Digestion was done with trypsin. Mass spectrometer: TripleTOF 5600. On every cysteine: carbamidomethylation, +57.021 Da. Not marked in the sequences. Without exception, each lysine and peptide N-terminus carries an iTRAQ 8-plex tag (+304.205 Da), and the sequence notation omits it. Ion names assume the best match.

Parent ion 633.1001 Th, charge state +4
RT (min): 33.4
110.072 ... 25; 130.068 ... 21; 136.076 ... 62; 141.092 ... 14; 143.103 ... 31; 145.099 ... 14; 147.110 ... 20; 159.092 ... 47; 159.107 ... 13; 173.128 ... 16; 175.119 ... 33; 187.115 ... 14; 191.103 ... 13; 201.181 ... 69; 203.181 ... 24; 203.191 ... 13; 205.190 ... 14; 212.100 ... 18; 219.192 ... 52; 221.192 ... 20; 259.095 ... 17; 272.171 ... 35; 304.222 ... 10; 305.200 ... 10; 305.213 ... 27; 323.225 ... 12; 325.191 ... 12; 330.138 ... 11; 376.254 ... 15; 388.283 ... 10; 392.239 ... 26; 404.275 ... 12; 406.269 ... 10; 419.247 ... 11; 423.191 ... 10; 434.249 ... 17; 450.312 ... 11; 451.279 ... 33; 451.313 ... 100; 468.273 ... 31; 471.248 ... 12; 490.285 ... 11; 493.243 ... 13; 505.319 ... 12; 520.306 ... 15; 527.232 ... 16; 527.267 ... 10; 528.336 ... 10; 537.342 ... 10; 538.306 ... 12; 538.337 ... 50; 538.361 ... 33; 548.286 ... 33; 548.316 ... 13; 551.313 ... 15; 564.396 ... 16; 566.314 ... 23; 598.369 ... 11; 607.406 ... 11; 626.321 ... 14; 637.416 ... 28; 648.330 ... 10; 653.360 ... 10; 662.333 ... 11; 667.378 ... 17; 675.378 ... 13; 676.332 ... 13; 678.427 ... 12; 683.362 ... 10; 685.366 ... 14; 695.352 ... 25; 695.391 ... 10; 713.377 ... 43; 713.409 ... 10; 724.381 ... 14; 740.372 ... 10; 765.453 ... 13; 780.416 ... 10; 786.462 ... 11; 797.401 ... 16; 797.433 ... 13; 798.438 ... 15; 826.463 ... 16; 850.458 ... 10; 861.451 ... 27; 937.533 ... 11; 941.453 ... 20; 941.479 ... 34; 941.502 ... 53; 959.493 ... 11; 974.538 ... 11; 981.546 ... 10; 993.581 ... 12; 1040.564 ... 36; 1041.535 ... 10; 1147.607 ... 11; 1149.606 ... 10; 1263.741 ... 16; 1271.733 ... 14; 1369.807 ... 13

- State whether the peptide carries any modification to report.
  Modifications to report: none.

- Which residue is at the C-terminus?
  K = lysine.

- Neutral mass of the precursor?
  That works out to 2528.371 Da: (m/z − 1.00728) × 4.

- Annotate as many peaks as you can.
  305.213 [cleaved tag]; 392.239 [b1]; 451.279 [a2]; 451.313 [y1]; 538.306 [a3]; 566.314 [b3]; 637.416 [y3]; 713.377 [b4]; 786.462 [y12-NH3 2+]; 826.463 [b5]; 941.479 [b6]; 993.581 [y6]; 1040.564 [b7]

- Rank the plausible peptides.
  SSSFIDVINPATQEVVSK [high, 99%]

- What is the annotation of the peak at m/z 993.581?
  That peak, m/z 993.581, is y6: the last 6 residues (QEVVSK), charge 1+.

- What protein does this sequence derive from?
  methylmalonate-semialdehyde dehydrogenase (CoA acylating) (Ahy_B03g063331, A0A444ZX37), residues 56 to 73; the same sequence is also encoded elsewhere (other genes: 1).